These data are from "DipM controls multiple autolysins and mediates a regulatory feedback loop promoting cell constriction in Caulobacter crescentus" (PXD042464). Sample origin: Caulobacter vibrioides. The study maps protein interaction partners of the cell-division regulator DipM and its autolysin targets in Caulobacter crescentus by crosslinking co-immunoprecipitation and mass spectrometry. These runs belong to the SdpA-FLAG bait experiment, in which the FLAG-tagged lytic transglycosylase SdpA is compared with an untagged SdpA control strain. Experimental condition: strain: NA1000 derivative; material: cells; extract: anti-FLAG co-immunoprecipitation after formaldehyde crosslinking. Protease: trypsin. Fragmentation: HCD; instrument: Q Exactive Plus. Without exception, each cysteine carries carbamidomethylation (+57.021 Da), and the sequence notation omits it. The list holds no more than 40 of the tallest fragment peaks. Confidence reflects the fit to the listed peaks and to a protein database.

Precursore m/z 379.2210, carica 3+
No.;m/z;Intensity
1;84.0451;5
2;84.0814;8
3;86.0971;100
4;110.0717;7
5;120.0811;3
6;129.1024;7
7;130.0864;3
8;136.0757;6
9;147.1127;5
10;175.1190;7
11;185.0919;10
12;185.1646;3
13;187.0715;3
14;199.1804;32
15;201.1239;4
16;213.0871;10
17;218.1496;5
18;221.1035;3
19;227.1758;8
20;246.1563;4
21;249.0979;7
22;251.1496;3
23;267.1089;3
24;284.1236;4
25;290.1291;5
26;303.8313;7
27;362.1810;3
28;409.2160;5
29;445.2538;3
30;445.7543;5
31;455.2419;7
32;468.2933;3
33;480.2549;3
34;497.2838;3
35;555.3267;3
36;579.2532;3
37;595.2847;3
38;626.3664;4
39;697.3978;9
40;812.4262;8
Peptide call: ILPDAASHLAK - 99%
Mods: none | Calculated mass: 1134.6397 Da | Intensity explained: 80% | Bonds covered: 8 of 10 | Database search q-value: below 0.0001 | Protein: 3-methylmercaptopropionyl-CoA dehydrogenase (CCNA_00078, A0A0H3C3Q3) | Organism: Caulobacter vibrioides | Precursor neutral mass: 1134.641 Da | Residues the ladder does not order: H8-L9
Marked peaks:
84.0814: imm. K-NH3
86.0971: imm. L/I
110.0717: imm. H
129.1024: y1-H2O
130.0864: y1-NH3
147.1127: y1
185.0919: PD-CO internal
187.0715: DA internal
199.1804: a2
201.1239: y2-NH3
213.0871: PD internal
218.1496: y2
227.1758: b2
251.1496: HL internal
284.1236: PDA internal
303.8313: y9³⁺
409.2160: ASHL internal
455.2419: y9²⁺
468.2933: y4
555.3267: y5
579.2532: PDAASH internal
626.3664: y6
697.3978: y7
812.4262: y8